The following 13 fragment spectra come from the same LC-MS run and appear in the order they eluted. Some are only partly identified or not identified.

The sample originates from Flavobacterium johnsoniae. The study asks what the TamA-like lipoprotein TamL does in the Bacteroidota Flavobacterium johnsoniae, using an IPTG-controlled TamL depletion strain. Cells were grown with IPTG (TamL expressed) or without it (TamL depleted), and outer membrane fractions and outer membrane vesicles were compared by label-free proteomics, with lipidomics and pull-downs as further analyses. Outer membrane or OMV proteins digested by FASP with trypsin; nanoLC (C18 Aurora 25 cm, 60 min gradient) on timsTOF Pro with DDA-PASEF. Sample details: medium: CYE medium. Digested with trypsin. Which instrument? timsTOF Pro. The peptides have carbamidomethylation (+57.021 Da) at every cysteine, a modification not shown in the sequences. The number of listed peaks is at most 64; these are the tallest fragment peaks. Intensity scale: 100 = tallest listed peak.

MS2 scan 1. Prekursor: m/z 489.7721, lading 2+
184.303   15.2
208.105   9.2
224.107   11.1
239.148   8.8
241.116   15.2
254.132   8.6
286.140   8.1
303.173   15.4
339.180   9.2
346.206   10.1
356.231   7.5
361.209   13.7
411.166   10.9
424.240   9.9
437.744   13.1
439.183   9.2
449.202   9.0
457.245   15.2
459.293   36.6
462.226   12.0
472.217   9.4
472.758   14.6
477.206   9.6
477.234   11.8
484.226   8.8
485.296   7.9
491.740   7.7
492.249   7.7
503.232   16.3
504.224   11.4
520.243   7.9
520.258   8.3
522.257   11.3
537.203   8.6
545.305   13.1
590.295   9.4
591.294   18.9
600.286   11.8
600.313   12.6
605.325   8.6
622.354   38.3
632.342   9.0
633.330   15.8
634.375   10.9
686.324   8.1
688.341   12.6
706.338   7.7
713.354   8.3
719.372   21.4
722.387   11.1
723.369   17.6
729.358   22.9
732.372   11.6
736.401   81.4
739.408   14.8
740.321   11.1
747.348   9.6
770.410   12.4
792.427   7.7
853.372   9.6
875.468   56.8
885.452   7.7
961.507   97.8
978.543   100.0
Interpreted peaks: 303.173 (y5-17^2), 339.180 (b3-18), 346.206 (y3), 424.240 (y7-17^2), 459.293 (y4), 503.232 (b4-17), 520.258 (b4), 605.325 (y5-17), 622.354 (y5), 633.330 (b5), 719.372 (y6-17), 736.401 (y6)
Candidate: NKNYLAQK
ID confidence: almost certain
Could also be: n/a
Modifications: none; Calculated mass: 977.5294 Da; Matched intensity: 25%; Species: Flavobacterium johnsoniae; Residues the ladder does not order: N1-K2, A6-K8

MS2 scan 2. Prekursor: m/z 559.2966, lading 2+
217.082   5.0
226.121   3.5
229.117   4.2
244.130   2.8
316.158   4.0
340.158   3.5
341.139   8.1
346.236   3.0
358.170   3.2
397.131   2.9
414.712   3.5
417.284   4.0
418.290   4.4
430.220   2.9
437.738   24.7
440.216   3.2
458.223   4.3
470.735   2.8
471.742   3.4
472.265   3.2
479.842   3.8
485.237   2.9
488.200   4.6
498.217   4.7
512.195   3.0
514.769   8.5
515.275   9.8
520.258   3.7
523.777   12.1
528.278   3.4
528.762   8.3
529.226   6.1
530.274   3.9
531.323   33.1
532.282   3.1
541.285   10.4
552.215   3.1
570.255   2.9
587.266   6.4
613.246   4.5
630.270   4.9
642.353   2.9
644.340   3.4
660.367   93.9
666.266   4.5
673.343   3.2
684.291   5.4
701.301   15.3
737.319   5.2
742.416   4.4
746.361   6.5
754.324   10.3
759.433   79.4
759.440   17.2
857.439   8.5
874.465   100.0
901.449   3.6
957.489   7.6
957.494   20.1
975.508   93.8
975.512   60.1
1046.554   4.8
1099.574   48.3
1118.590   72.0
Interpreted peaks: 217.082 (internal TD), 226.121 (b3-18), 229.117 (internal VE), 244.130 (b3), 341.139 (b4-18), 417.284 (y4), 437.738 (y8^2), 440.216 (b5-18), 458.223 (b5), 514.769 (y10-18^2), 515.275 (y10-18^2+i), 523.777 (y10^2), 531.323 (y5), 587.266 (b6), 642.353 (y6-18), 660.367 (y6), 684.291 (b7-17), 701.301 (b7), 742.416 (y7-17), 754.324 (b8-18), 759.433 (y7), 857.439 (y8-17), 874.465 (y8), 957.494 (y9-18), 975.512 (y9), 1046.554 (y10)
Candidate: AATDVENAAKK
ID confidence: almost certain
Could also be: n/a
Modifications: none; Calculated mass: 1116.5775 Da; Matched intensity: 59%; Residues the ladder does not order: A8-K11

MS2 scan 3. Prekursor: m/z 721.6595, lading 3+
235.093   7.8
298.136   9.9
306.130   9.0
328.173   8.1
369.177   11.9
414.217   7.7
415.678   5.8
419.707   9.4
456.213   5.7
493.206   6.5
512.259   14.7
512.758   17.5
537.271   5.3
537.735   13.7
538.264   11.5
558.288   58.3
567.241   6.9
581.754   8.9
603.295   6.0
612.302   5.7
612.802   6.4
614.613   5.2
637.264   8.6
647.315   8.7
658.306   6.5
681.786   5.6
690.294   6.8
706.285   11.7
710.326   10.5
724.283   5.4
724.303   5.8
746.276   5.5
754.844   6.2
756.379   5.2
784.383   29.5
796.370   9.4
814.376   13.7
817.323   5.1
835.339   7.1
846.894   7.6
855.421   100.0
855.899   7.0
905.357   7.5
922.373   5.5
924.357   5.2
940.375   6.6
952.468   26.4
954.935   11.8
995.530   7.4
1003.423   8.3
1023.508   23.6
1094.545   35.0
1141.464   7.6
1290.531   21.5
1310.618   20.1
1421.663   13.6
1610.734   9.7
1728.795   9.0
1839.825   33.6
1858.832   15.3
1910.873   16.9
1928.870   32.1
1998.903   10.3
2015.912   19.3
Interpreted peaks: 235.093 (y2), 306.130 (y3), 328.173 (b7^2), 369.177 (b4-17), 419.707 (b9-17^2), 512.259 (b11^2), 512.758 (b11^2+i), 558.288 (b6), 603.295 (b13-18^2), 612.302 (b13^2), 612.802 (b13^2+i), 637.264 (y6), 706.285 (y7-18), 724.303 (y7), 754.844 (b16-18^2), 784.383 (b8), 814.376 (b17^2), 835.339 (y8-18), 855.421 (b9), 855.899 (b18-18^2), 922.373 (y9-18), 940.375 (y9), 952.468 (b10), 1023.508 (b11), 1094.545 (b12), 1290.531 (y13-18), 1310.618 (b14), 1421.663 (b15-18), 1610.734 (b17-17), 1728.795 (b18), 1839.825 (b19-18), 1910.873 (b20-18), 1928.870 (b20), 1998.903 (b21-17), 2015.912 (b21)
Candidate: KAEGTAPEAPAAESESTTEASE
ID confidence: almost certain
Could also be: n/a
Modifications: none; Calculated mass: 2161.9499 Da; Matched intensity: 73%; Species: Flavobacterium johnsoniae; Residues the ladder does not order: K1-A6

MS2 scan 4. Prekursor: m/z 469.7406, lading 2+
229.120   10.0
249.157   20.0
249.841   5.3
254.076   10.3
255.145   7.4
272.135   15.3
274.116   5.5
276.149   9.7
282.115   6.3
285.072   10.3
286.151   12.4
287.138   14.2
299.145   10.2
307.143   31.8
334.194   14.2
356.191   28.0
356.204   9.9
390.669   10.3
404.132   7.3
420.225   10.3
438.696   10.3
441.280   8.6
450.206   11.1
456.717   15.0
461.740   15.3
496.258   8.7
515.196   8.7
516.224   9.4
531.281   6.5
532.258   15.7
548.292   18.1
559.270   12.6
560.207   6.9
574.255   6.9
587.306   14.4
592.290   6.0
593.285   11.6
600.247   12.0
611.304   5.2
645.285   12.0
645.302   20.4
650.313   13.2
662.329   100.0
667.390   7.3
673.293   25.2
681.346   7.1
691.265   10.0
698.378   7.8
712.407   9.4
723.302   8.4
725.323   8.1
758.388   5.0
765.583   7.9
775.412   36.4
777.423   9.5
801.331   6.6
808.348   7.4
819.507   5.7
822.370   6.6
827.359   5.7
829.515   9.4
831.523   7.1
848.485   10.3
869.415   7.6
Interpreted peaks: 249.157 (a2), 307.143 (y2), 356.191 (internal LNQ), 420.225 (y3), 516.224 (internal NQIC), 645.302 (y5-17), 662.329 (y5), 758.388 (y6-17), 775.412 (y6)
Candidate: YLNQICK
ID confidence: almost certain
Could also be: n/a
Modifications: only the fixed ones; Calculated mass: 937.4691 Da; Matched intensity: 32%; Species: Flavobacterium johnsoniae; Residues the ladder does not order: N3-Q4, C6-K7

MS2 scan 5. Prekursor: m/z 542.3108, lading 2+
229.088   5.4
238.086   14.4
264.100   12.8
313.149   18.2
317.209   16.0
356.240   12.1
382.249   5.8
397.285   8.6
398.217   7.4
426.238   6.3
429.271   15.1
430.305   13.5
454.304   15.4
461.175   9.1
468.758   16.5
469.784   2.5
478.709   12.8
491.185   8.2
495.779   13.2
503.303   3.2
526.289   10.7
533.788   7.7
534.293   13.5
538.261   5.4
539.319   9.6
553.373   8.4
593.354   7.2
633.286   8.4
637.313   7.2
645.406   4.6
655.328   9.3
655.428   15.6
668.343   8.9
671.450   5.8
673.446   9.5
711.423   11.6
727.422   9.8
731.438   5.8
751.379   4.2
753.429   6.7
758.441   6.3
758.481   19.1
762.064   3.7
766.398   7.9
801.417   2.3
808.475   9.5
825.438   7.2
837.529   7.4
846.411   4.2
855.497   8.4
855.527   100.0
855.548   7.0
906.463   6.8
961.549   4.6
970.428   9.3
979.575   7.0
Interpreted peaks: 313.149 (internal PSQ), 430.305 (y4), 454.304 (internal QILV), 533.788 (p-17^2), 539.319 (internal PSQIL), 671.450 (y6), 758.481 (y7), 837.529 (y8-18), 855.527 (y8)
Candidate: NNPSQILVAK
ID confidence: highly likely
Could also be: n/a
Modifications: none; Calculated mass: 1082.6084 Da; Matched intensity: 33%; Residues the ladder does not order: Q5-I6, L7-K10

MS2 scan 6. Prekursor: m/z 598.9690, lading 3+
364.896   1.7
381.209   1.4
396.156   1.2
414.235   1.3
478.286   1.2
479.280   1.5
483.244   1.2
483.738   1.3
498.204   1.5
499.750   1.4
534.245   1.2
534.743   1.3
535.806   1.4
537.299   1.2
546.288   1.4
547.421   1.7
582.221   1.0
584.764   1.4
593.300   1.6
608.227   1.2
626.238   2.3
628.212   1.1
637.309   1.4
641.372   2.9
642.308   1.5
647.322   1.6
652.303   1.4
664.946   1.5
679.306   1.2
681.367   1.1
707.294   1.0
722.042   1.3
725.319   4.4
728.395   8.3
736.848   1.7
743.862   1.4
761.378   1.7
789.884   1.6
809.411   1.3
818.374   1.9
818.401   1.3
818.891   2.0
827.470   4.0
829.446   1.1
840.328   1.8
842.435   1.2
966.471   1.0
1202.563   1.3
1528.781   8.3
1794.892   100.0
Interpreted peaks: 381.209 (y3), 396.156 (b3), 414.235 (y7^2), 478.286 (y8^2), 534.245 (b9^2), 534.743 (b9^2+i), 535.806 (y9^2), 593.300 (p-17^3), 608.227 (b5-18), 626.238 (b5), 641.372 (y5), 642.308 (b11-18^2), 707.294 (b6-18), 725.319 (b6), 728.395 (y6), 827.470 (y7), 840.328 (b7), 1528.781 (y13), 1794.892 (p)
Candidate: HEEETVDKVSFIAYK
ID confidence: almost certain
Could also be: n/a
Modifications: none; Calculated mass: 1793.8836 Da; Matched intensity: 77%; Species: Flavobacterium johnsoniae; Residues the ladder does not order: H1-E2, E4-T5, F11-I12, A13-K15

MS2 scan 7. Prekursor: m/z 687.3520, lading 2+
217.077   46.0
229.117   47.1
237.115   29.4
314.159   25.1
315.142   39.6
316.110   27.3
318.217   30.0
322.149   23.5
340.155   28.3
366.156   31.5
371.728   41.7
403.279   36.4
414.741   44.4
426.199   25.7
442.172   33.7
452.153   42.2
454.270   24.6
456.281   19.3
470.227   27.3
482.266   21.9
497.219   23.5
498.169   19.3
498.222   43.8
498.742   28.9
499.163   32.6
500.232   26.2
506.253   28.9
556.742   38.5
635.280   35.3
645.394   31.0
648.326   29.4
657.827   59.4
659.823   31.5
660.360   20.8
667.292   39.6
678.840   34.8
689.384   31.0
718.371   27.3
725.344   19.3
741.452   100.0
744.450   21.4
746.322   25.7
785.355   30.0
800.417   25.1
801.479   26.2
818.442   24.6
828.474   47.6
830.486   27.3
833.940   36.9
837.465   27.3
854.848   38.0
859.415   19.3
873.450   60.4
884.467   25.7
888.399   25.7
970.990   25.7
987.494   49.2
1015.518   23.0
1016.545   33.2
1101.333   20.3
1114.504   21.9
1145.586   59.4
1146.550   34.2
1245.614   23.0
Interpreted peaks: 229.117 (b2), 340.155 (b3-18), 414.741 (y8^2), 678.840 (p-17^2), 741.452 (y7), 828.474 (y8), 1016.545 (y10), 1114.504 (b11), 1145.586 (y11)
Candidate: VEEGMSPIEAAIK
ID confidence: highly likely
Could also be: n/a
Modifications: none; Calculated mass: 1372.6908 Da; Matched intensity: 20%; Residues the ladder does not order: V1-E2, G4-M5, P7-A11, I12-K13

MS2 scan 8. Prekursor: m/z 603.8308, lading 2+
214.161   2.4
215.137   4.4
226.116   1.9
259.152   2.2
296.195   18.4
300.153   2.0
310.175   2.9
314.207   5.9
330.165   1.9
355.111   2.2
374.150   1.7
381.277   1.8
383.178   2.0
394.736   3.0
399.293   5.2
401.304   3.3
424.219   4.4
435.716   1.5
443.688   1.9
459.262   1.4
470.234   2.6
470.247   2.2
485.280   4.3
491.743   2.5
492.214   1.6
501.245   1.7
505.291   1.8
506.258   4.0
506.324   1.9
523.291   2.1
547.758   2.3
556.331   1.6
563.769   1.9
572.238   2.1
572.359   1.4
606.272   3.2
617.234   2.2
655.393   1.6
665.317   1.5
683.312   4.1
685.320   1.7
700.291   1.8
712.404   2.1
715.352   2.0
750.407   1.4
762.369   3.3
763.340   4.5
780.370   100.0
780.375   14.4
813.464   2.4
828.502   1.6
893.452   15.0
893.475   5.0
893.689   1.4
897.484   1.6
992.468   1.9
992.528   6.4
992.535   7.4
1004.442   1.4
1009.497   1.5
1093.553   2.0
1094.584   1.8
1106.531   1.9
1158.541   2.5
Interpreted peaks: 215.137 (b2), 296.195 (b3-18), 310.175 (y2), 314.207 (b3), 374.150 (internal CVN), 424.219 (y3), 506.258 (y4-17), 506.324 (b5-18), 523.291 (y4), 683.312 (y5), 763.340 (y6-17), 780.370 (y6), 893.452 (y7), 897.484 (b8), 992.528 (y8), 1093.553 (y9)
Candidate: LTVIPCVNYK
ID confidence: almost certain
Could also be: n/a
Modifications: only the fixed ones; Calculated mass: 1205.6478 Da; Matched intensity: 59%; Species: Flavobacterium johnsoniae; Residues the ladder does not order: Y9-K10

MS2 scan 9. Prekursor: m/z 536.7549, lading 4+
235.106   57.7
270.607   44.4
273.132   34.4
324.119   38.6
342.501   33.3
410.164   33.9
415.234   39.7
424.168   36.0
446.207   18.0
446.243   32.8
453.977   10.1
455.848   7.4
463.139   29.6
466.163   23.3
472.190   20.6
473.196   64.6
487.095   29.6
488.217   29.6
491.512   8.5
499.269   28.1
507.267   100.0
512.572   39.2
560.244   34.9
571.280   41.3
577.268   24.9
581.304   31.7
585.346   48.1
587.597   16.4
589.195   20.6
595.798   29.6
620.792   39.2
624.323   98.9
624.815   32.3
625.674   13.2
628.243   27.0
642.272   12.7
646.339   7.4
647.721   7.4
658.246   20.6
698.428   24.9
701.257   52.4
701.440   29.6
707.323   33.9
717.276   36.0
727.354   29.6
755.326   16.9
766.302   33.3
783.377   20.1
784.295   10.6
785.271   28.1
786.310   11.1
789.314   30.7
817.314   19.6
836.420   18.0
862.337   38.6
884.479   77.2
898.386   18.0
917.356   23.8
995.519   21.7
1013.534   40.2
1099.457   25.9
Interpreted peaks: 488.217 (b4-17), 507.267 (y8^2), 585.346 (y4), 624.323 (y10^2), 698.428 (y5), 717.276 (b6-17), 884.479 (y7), 995.519 (y8-18), 1013.534 (y8)
Candidate: NFKDNDYSFEGELFYKK
ID confidence: highly likely
Could also be: n/a
Modifications: none; Calculated mass: 2142.9898 Da; Matched intensity: 25%; Species: Flavobacterium johnsoniae; Residues the ladder does not order: N1-Y7, S8-F9, G11-E12, F14-K17

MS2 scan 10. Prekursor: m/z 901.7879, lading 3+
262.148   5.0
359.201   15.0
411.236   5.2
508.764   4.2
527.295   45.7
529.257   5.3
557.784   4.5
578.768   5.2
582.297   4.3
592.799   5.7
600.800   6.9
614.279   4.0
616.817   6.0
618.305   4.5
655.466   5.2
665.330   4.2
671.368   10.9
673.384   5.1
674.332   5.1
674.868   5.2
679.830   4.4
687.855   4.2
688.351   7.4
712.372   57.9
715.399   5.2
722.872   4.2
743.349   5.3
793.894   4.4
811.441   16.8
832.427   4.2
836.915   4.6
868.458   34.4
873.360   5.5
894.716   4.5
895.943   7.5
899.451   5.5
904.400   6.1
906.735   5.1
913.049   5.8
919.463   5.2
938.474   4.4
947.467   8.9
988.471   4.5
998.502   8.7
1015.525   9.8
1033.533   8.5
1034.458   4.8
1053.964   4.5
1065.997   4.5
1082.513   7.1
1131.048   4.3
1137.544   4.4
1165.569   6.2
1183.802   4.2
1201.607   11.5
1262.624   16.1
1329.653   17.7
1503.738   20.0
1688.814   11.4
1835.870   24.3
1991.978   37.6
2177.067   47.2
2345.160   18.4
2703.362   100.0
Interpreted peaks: 262.148 (y2), 359.201 (y3), 527.295 (y5), 529.257 (b10^2), 557.784 (b11^2), 600.800 (y13^2), 665.330 (y14^2), 671.368 (b6), 687.855 (b13^2), 712.372 (y7), 811.441 (y8), 868.458 (y9), 899.451 (b8), 938.474 (b9-18), 998.502 (y10-17), 1015.525 (y10), 1131.048 (y23^2), 1137.544 (b23^2), 1329.653 (y14), 1503.738 (b14), 1688.814 (b17), 1835.870 (b18), 1991.978 (b20), 2177.067 (b22), 2345.160 (b24)
Candidate: NKVTEVNNGTGFIEGGAFGVGQPAPSR
ID confidence: almost certain
Could also be: n/a
Modifications: none; Calculated mass: 2702.3412 Da; Matched intensity: 57%; Residues the ladder does not order: N1-T4, E5-V6, G9-T10, F12-I13, G15-A17, G21-Q22, S26-R27

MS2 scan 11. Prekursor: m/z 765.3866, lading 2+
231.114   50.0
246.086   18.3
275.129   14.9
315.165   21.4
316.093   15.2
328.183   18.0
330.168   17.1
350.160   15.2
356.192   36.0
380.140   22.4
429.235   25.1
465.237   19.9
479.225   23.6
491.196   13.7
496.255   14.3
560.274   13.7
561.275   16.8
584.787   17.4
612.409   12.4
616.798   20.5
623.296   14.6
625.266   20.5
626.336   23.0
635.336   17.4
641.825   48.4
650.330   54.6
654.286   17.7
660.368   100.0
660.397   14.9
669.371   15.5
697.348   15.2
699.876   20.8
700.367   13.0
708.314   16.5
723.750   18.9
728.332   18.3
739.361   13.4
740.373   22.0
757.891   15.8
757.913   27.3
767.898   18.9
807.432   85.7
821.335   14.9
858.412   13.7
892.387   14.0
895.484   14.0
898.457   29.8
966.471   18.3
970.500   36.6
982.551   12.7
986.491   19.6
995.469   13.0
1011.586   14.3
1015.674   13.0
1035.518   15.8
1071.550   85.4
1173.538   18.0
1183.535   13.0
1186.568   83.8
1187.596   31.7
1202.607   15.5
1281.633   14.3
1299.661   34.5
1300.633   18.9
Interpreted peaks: 231.114 (b2), 330.168 (internal IDT), 356.192 (internal NQI), 429.235 (internal VIDT), 560.274 (b5), 584.787 (y10-18^2), 641.825 (y11-17^2), 650.330 (y11^2), 660.368 (y6), 699.876 (y12^2), 807.432 (y7), 970.500 (y8), 1071.550 (y9), 1186.568 (y10), 1281.633 (y11-18), 1299.661 (y11)
Candidate: MVIDTYFNQIASK
ID confidence: almost certain
Could also be: n/a
Modifications: none; Calculated mass: 1528.7596 Da; Matched intensity: 46%; Species: Flavobacterium johnsoniae; Residues the ladder does not order: N8-K13

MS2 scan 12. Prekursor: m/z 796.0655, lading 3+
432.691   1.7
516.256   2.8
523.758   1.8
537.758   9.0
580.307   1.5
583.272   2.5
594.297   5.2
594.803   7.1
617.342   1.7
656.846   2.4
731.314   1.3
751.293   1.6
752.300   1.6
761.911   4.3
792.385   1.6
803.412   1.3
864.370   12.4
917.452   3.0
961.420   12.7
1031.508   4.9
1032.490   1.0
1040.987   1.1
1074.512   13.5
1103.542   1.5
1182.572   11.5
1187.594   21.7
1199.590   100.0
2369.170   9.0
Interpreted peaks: 432.691 (b7^2), 516.256 (y8^2), 537.758 (b9^2), 594.297 (b10^2), 594.803 (b10^2+i), 617.342 (y5), 656.846 (y11^2), 751.293 (b6), 761.911 (y13^2), 792.385 (b14^2), 803.412 (y6), 864.370 (b7), 917.452 (y7), 961.420 (b8), 1031.508 (y8), 1040.987 (b18-18^2), 1074.512 (b9), 1182.572 (y10-17), 1187.594 (b10), 1199.590 (y10)
Candidate: KDNDDYLPLIPANNWNNTIR
ID confidence: about even
Could also be: KDNDDYLPLIPANNWNNTLR (about even)
Leucine and isoleucine cannot be told apart here.

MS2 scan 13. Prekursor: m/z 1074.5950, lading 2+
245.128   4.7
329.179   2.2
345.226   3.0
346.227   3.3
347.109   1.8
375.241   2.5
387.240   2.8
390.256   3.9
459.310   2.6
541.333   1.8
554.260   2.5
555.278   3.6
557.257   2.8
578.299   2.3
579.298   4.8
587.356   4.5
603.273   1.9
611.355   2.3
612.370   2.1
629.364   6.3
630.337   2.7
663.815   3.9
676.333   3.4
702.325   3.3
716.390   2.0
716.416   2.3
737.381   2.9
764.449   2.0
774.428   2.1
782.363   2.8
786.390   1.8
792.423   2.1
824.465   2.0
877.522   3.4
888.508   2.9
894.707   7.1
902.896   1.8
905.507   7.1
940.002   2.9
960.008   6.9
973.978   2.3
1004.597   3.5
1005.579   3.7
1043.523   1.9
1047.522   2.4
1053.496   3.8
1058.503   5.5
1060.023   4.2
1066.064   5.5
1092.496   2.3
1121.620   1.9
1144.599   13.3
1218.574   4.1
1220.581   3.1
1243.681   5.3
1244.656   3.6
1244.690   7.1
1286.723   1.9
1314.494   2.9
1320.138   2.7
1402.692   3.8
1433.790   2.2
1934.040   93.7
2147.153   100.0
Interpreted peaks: 345.226 (y3), 578.299 (internal PFGLY), 587.356 (y5), 611.355 (b6-18), 629.364 (b6), 716.390 (y6), 774.428 (b7-18), 792.423 (b7), 877.522 (a8), 905.507 (b8), 1004.597 (b9), 1066.064 (p-17^2), 1144.599 (y10), 1243.681 (y11), 1244.690 (y11+i), 1286.723 (b12-18), 1934.040 (y17)
Candidate: TLPFGLYIVNSVQEEIGLR
ID confidence: highly likely
Could also be: n/a
Modifications: none; Calculated mass: 2147.1627 Da; Matched intensity: 41%; Residues the ladder does not order: T1-L2, P3-L6, N10-Q13, E15-I16, G17-R19